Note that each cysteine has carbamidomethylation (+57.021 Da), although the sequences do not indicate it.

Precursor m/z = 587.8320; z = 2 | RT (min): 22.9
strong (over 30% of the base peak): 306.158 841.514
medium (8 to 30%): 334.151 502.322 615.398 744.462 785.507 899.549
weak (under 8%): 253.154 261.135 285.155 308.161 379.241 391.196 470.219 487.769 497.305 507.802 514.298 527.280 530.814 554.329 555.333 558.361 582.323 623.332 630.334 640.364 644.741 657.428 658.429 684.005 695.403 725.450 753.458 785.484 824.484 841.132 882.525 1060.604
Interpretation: FWPSVGQLLK, near certain, 99%
Elemental formula: C58H87N13O13; Theoretical neutral mass: 1173.6546 Da; Precursor mass error: -4.4 ppm; Share of listed intensity explained: 57%; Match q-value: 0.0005; Source protein: Calcium permeable stress-gated cation channel 1 (CSC1, Q06538); Protein positions: 469-478
Interpreted peaks: 841.514 = y8, 306.158 = a2, 744.462 = y7, 334.151 = b2, 558.361 = y5, 285.155 = int. VGQ, 582.323 = int. PSVGQL, 657.428 = y6, 514.298 = y9^2, 824.484 = y8-17

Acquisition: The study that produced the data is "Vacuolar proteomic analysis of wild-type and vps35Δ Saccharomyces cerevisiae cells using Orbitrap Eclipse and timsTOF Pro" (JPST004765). The sample comes from Saccharomyces cerevisiae. Recorded for this sample: strain: BY4741; material: isolated vacuoles; genotype: wild type; time: stationary phase. The protein sample was treated with trypsin for digestion.